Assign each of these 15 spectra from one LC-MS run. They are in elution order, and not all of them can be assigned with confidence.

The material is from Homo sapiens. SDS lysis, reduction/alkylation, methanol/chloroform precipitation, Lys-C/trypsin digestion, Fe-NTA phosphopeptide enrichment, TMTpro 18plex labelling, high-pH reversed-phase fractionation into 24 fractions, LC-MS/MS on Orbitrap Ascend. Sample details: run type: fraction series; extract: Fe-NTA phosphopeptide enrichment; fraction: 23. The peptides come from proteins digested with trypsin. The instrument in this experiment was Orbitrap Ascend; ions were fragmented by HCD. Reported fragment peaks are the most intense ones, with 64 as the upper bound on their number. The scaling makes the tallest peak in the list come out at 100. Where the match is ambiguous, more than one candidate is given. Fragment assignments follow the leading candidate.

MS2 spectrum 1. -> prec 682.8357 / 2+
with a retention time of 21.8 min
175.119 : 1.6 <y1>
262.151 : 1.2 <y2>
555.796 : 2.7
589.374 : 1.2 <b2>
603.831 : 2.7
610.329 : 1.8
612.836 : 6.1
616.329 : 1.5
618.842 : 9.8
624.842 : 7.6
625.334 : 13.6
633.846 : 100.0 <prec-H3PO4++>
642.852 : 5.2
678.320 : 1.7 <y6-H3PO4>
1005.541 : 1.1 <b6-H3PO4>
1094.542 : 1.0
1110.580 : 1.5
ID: [TMTpro]-QRPYSS[Phospho]SR
Confidence: tentative
Runners-up: [TMTpro]-QRPYS[Phospho]SSR - tentative
Protein's organism: Homo sapiens

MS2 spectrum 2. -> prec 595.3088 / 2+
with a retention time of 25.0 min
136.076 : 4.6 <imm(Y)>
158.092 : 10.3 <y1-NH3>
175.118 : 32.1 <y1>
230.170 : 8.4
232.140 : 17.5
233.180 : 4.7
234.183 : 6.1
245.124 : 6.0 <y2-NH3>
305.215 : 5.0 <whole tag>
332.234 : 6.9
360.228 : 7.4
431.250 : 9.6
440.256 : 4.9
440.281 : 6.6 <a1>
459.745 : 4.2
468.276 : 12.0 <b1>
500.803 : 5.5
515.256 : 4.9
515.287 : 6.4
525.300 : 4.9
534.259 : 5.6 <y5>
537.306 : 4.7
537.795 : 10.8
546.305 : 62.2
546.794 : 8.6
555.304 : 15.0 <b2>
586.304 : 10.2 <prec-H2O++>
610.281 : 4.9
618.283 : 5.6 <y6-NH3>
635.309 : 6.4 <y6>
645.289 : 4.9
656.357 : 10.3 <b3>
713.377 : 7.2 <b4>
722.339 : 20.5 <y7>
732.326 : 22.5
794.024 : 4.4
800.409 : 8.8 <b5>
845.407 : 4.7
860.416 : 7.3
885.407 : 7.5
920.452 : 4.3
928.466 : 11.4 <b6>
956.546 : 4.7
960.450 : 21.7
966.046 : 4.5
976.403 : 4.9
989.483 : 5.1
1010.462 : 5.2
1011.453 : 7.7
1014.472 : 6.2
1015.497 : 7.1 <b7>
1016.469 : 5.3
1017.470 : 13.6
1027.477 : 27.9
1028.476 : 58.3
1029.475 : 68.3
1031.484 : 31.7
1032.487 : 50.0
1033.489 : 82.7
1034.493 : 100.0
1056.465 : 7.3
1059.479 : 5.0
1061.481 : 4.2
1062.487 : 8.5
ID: [TMTpro]-YSTGSQSR
Confidence: firm
Runners-up: none
Error: -2.4 ppm
Cleavages seen: 7 of 7
Protein's organism: Homo sapiens
Residues the ladder does not order: none

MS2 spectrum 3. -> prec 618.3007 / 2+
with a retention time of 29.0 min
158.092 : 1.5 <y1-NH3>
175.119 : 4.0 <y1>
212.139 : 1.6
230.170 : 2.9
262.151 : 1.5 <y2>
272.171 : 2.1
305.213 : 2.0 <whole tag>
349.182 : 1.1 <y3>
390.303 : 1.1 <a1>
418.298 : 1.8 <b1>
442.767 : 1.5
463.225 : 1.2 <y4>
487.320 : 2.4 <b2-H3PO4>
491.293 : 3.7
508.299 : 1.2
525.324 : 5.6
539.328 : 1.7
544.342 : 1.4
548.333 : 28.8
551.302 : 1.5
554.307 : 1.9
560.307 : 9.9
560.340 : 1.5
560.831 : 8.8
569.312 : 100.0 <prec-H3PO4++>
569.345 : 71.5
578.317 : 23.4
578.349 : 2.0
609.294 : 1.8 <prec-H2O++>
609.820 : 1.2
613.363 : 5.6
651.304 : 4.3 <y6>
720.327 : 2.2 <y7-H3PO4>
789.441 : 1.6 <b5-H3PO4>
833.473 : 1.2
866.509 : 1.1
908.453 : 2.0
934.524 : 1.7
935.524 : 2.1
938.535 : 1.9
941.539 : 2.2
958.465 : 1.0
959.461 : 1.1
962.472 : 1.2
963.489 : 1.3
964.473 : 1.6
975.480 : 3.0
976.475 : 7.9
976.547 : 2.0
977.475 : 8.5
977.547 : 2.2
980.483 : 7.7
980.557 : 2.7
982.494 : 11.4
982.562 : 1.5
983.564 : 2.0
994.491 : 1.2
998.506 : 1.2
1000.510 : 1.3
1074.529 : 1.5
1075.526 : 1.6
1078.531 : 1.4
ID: [TMTpro]-LS[Phospho]STNSSR
Confidence: firm
Runners-up: none
Error: -0.9 ppm
Cleavages seen: 6 of 7
Protein's organism: Homo sapiens
Residues the ladder does not order: S3-T4

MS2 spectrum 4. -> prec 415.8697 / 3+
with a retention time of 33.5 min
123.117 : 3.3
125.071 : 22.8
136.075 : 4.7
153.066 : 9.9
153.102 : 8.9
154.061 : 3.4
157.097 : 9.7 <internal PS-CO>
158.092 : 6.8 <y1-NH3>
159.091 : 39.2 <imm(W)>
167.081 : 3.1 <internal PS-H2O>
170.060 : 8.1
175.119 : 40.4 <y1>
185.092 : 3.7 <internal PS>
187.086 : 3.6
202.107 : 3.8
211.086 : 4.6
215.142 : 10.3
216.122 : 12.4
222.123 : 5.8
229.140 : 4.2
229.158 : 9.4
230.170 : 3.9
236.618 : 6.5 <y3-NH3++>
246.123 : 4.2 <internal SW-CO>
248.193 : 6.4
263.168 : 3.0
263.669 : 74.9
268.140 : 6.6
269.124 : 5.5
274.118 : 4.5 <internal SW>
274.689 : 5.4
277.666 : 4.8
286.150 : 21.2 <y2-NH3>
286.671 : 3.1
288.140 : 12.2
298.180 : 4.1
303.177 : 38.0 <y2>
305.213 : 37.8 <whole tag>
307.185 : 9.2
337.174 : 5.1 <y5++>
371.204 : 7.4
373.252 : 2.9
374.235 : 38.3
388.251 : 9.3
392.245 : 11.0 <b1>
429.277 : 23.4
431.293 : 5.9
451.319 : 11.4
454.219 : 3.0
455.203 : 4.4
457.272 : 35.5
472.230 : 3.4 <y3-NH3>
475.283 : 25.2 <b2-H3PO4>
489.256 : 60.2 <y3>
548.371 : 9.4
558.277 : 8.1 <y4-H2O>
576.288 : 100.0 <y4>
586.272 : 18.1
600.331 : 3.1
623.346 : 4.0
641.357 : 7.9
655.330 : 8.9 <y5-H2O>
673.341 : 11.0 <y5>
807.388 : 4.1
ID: [TMTpro]-ST[Phospho]PSWQR
Confidence: good
Runners-up: [TMTpro]-S[Phospho]TPSWQR - speculative
Error: -0.2 ppm
Cleavages seen: 6 of 6
Protein's organism: Homo sapiens
Residues the ladder does not order: none

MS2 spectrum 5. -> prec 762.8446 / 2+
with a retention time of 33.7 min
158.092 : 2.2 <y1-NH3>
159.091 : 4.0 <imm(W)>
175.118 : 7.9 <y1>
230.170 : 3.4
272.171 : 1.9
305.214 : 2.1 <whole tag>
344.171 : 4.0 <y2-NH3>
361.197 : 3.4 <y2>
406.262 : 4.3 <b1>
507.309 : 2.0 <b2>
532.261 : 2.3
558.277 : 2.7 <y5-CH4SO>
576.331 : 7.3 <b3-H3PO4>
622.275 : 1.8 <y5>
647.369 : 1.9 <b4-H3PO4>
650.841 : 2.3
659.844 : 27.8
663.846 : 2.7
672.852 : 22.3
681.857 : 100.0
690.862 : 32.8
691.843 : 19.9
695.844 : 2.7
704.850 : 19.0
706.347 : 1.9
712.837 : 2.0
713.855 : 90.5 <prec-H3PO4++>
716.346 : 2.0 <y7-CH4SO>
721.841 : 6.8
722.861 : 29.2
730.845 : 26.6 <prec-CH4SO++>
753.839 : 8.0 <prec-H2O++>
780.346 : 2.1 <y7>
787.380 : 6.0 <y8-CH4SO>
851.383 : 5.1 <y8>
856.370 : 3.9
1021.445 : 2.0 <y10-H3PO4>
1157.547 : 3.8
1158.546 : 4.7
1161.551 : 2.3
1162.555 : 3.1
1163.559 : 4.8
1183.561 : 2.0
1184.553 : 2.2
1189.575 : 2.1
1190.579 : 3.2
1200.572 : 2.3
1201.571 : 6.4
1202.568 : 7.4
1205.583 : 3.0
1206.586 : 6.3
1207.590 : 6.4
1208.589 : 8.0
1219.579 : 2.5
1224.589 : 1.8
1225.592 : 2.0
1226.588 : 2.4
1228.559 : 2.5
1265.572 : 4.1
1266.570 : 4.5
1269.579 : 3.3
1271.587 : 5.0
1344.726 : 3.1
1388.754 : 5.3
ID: [TMTpro]-TTS[Phospho]AGTGGM[Oxidation]WR
Confidence: firm
Runners-up: none
Error: -1.2 ppm
Cleavages seen: 7 of 10
Protein's organism: Homo sapiens
Residues the ladder does not order: G5-T6, G7-M9

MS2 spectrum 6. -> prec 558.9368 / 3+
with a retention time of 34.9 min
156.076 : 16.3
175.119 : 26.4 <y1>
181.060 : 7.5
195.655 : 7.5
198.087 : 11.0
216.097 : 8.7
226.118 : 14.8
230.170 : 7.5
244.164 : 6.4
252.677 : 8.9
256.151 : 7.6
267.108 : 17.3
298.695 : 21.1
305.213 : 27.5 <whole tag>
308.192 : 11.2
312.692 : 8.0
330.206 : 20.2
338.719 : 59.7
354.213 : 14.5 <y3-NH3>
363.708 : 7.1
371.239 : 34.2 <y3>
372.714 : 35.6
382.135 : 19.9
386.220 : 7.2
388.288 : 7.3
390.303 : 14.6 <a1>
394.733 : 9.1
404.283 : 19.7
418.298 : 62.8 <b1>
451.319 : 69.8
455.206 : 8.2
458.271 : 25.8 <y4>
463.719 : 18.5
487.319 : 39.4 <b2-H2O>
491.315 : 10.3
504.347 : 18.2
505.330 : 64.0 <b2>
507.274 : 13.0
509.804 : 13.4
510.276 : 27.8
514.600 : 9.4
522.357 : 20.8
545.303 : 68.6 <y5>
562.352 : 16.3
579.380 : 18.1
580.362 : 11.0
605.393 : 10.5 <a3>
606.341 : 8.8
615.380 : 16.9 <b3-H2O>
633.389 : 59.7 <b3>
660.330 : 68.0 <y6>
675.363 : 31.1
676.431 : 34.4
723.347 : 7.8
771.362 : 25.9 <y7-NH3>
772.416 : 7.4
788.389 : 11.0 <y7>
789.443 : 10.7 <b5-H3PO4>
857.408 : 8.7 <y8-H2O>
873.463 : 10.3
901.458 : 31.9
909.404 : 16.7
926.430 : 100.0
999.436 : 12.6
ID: [TMTpro]-LSQS[Phospho]SQDSSPVR
Confidence: tentative
Runners-up: [TMTpro]-LSQSS[Phospho]QDSSPVR - tentative
Protein's organism: Homo sapiens

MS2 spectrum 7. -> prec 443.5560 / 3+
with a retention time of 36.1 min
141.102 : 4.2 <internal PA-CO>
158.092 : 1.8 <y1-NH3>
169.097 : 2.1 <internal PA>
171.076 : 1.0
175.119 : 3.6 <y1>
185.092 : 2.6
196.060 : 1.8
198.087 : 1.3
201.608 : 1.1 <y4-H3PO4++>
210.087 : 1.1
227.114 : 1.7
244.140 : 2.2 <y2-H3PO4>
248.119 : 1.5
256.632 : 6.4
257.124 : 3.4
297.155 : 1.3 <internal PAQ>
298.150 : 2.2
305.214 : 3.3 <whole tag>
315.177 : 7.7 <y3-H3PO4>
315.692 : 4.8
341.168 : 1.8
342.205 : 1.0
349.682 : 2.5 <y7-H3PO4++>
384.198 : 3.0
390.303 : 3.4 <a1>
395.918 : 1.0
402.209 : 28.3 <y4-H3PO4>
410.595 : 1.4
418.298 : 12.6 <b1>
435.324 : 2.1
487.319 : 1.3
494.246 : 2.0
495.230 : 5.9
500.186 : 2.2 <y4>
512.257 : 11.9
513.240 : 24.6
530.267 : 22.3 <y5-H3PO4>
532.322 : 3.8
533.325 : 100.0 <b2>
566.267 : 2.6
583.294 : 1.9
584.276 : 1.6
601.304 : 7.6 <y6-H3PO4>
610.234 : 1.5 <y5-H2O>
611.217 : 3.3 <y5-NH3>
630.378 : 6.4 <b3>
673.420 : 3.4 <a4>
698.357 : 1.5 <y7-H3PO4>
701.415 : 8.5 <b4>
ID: [TMTpro]-LDPAQSAS[Phospho]R
Confidence: good
Runners-up: [TMTpro]-LDPAQS[Phospho]ASR - speculative
Error: +0.3 ppm
Cleavages seen: 6 of 8
Protein's organism: Homo sapiens
Residues the ladder does not order: S6-S8

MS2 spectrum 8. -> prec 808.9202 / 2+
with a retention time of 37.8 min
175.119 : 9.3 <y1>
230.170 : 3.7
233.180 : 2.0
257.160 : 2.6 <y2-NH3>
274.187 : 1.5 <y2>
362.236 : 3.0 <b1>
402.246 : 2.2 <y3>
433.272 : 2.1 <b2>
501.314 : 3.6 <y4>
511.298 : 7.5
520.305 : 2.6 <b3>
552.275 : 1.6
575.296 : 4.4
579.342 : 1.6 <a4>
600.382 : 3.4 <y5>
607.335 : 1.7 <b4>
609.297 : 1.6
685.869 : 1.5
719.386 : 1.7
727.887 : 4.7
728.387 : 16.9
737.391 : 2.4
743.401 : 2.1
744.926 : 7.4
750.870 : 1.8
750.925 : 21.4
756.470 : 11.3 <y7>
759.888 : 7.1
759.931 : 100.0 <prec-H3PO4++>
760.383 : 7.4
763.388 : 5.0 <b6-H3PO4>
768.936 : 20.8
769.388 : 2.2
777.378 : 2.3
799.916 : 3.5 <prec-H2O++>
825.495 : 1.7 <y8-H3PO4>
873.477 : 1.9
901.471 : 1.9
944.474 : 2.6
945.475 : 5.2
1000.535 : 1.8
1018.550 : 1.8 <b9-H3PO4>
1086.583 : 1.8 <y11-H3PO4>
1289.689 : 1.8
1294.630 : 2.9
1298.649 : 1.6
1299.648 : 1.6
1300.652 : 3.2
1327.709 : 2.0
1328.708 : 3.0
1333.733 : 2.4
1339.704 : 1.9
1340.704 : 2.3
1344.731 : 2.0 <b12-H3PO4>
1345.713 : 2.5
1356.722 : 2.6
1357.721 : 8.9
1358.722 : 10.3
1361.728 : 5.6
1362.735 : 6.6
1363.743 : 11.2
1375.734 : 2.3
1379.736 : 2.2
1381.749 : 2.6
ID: [TMTpro]-GASSSS[Phospho]GVVVQVR
Confidence: fair
Runners-up: [TMTpro]-GASSS[Phospho]SGVVVQVR - speculative
Protein's organism: Homo sapiens

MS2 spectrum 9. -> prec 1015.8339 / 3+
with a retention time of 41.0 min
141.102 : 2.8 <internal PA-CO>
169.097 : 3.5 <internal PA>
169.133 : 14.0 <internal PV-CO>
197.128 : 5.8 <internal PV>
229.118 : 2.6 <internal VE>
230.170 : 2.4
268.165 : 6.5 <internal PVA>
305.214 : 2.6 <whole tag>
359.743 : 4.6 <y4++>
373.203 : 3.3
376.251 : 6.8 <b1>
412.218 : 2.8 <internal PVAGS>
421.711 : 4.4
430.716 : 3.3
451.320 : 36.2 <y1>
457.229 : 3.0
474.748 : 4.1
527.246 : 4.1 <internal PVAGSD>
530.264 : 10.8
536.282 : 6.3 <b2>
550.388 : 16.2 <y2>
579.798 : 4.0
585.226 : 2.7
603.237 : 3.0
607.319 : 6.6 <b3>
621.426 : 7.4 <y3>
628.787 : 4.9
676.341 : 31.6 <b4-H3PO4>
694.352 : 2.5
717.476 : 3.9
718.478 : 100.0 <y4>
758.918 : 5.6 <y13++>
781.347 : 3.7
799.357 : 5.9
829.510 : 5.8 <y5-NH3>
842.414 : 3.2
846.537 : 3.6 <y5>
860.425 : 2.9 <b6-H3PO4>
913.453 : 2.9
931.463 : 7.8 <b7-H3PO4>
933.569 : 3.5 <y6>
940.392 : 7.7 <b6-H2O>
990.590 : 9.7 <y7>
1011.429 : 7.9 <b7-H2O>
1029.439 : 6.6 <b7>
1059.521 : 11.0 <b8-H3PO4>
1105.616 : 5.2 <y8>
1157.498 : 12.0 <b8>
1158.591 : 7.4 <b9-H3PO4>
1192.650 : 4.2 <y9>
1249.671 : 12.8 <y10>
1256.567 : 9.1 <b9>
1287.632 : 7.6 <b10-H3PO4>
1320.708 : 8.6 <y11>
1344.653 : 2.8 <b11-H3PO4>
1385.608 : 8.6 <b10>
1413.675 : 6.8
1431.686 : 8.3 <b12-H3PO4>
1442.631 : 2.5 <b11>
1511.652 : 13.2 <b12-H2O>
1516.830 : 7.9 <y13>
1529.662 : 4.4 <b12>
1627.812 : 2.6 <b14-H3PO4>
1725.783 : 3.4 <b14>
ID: [TMTpro]-AC[Carbamidomethyl]AS[Phospho]PSAQVEGSPVAGSDGSQPAVK[TMTpro]
Confidence: good
Runners-up: none
Error: +0.9 ppm
Cleavages seen: 20 of 24
Protein's organism: Homo sapiens
Residues the ladder does not order: S4-A7, P13-V14

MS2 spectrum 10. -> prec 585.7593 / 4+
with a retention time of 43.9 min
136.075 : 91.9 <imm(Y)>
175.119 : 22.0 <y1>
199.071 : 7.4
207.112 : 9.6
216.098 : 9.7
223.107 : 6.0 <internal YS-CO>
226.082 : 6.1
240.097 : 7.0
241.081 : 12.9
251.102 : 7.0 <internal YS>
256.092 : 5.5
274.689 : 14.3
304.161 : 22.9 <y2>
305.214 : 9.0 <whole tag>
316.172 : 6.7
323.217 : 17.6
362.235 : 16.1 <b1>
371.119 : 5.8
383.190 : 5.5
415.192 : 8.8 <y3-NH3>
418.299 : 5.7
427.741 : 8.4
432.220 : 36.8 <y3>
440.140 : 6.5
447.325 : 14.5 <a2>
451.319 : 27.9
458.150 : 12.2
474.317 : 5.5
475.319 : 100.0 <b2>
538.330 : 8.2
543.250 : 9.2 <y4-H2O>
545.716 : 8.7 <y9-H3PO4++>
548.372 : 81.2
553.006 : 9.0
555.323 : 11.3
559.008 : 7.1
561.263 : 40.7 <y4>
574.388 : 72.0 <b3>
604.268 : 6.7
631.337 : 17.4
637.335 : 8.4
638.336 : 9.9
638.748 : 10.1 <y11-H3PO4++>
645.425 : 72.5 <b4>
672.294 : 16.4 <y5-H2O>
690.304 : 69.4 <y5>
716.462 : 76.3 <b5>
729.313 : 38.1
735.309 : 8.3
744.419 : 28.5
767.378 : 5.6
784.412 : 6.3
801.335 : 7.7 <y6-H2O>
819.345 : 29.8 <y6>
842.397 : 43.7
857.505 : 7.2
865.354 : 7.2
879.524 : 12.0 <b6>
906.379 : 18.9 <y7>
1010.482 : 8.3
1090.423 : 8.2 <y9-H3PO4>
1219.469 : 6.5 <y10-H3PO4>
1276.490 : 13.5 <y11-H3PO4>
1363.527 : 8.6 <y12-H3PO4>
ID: [TMTpro]-GLVAAYSGES[Phospho]DSEEEQER
Confidence: good
Runners-up: none
Error: -2.0 ppm
Cleavages seen: 13 of 17
Protein's organism: Homo sapiens
Residues the ladder does not order: S7-D11

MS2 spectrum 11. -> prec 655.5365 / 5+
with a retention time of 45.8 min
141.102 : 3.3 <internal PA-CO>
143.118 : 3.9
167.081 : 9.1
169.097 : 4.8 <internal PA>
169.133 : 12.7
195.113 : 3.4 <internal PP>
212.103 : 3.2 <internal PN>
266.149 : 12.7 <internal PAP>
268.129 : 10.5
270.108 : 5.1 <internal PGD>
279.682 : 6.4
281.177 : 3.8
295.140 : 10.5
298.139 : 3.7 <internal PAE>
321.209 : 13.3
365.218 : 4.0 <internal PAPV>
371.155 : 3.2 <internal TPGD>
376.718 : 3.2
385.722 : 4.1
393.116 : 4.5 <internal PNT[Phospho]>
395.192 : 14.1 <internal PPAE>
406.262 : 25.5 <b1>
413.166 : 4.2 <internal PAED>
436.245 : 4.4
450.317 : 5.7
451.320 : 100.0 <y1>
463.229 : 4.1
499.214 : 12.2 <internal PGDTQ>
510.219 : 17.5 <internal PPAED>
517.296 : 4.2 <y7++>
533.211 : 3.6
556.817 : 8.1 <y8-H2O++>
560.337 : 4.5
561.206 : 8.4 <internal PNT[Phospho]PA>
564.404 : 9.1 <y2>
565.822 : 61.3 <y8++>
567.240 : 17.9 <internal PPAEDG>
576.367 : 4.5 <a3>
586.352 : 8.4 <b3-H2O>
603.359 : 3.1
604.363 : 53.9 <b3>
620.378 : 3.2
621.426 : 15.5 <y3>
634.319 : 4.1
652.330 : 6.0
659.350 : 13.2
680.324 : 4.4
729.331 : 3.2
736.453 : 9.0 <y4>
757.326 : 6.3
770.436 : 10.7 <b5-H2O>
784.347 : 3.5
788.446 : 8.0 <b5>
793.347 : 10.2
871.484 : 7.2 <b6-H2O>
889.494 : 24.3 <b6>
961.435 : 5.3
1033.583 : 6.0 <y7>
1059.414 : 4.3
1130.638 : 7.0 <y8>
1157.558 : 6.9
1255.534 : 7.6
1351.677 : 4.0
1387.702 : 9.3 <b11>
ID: [TMTpro]-TPTPSTPGDTQPNT[Phospho]PAPVPPAEDGIK[TMTpro]
Confidence: good
Runners-up: none
Error: -0.1 ppm
Cleavages seen: 11 of 25
Protein's organism: Homo sapiens
Residues the ladder does not order: P2-T3, P4-S5, P7-Q11, P12-V18, P20-E22

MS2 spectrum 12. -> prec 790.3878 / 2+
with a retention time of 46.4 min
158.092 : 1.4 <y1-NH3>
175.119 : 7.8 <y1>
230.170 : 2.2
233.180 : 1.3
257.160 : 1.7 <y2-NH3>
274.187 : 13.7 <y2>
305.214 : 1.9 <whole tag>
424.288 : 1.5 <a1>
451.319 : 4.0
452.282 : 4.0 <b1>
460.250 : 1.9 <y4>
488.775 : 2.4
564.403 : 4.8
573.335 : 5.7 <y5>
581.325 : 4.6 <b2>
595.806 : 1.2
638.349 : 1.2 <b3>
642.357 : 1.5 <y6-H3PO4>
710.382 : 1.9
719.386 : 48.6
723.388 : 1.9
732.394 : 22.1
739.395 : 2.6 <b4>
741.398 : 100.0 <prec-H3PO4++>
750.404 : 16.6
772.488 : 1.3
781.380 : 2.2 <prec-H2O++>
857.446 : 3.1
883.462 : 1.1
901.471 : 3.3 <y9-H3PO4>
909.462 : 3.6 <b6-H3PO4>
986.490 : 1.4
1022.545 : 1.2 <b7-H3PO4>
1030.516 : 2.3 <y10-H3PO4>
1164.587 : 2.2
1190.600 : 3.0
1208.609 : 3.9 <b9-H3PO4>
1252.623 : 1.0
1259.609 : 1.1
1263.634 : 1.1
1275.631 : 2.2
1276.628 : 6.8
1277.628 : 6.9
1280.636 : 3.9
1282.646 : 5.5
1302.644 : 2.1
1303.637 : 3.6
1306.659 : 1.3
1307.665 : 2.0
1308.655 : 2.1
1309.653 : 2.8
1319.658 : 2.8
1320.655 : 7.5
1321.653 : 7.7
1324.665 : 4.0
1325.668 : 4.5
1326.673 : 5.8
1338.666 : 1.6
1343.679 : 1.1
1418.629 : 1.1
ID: [TMTpro]-FEGTTS[Phospho]LGEVR
Confidence: good
Runners-up: [TMTpro]-FEGTT[Phospho]SLGEVR - speculative
Error: -0.3 ppm
Cleavages seen: 8 of 10
Protein's organism: Homo sapiens
Residues the ladder does not order: T5-S6, G8-E9

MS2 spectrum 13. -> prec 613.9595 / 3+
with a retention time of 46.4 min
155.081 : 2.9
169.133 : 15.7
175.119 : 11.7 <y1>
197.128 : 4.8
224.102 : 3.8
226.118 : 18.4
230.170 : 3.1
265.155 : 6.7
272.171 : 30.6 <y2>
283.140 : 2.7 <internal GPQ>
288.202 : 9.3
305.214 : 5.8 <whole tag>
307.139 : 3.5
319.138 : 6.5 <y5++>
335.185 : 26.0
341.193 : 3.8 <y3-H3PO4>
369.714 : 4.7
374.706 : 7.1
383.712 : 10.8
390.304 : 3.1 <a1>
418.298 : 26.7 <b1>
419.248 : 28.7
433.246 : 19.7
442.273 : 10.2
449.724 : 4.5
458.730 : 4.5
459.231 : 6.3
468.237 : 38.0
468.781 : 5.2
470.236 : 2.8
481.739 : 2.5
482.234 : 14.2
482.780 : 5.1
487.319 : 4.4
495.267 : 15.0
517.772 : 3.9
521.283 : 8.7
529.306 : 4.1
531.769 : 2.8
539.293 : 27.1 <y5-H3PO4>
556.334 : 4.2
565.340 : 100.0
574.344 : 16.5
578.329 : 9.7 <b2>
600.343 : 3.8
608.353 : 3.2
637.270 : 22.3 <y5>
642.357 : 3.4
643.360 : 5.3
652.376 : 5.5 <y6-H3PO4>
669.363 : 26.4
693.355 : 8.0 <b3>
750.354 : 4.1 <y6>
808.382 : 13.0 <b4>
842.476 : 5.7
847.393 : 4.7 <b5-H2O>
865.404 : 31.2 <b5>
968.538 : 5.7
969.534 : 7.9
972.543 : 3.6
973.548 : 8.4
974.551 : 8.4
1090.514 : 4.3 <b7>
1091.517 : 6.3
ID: [TMTpro]-LC[Carbamidomethyl]DDGPQLPTS[Phospho]PR
Confidence: good
Runners-up: none
Error: +0.4 ppm
Cleavages seen: 9 of 12
Protein's organism: Homo sapiens
Residues the ladder does not order: P6-Q7, P9-S11

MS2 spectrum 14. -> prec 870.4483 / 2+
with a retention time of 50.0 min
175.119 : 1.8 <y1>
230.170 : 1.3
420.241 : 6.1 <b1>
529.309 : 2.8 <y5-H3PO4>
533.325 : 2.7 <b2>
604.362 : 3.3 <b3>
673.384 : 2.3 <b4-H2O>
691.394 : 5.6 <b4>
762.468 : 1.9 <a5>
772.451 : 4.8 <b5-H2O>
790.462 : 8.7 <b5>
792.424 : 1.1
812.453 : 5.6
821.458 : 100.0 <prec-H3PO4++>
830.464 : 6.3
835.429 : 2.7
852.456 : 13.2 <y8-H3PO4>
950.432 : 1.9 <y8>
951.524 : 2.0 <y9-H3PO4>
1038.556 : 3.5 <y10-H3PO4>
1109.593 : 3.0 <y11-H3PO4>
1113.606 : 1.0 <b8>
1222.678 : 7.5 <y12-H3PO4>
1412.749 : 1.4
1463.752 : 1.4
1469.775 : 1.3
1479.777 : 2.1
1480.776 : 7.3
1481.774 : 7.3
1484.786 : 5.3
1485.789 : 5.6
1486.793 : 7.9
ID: [TMTpro]-DLASVPPELTAS[Phospho]R
Confidence: tentative
Runners-up: [TMTpro]-DLASVPPELT[Phospho]ASR - tentative
Protein's organism: Homo sapiens

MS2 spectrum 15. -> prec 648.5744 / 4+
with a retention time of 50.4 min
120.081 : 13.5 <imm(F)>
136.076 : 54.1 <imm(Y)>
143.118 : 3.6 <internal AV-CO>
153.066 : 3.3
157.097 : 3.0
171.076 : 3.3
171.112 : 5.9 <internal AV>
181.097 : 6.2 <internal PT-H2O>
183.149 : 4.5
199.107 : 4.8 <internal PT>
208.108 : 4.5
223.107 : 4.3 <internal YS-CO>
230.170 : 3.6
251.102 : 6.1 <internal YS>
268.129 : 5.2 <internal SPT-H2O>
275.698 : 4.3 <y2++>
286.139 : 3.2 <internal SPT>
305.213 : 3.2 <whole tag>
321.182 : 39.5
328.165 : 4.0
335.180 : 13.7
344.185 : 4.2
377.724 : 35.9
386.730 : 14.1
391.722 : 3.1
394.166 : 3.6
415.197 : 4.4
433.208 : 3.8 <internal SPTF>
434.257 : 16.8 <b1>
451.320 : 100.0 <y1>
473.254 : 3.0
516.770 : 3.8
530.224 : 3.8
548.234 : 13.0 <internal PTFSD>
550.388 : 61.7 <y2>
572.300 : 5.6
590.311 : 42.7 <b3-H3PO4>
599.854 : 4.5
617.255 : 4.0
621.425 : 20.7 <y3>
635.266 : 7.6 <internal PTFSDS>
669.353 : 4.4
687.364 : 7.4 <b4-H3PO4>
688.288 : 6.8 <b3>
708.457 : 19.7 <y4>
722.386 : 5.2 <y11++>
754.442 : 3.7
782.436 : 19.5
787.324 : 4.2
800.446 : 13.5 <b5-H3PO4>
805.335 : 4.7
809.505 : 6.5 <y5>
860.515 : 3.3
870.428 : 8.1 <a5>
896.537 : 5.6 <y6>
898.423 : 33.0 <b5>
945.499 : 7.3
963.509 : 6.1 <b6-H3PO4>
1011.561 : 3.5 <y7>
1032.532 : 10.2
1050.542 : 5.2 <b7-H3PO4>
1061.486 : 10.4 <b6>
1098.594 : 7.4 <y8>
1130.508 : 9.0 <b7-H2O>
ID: [TMTpro]-ESS[Phospho]PLYSPTFSDSTSAVK[TMTpro]
Confidence: fair
Runners-up: [TMTpro]-ES[Phospho]SPLYSPTFSDSTSAVK[TMTpro] - speculative
Protein's organism: Homo sapiens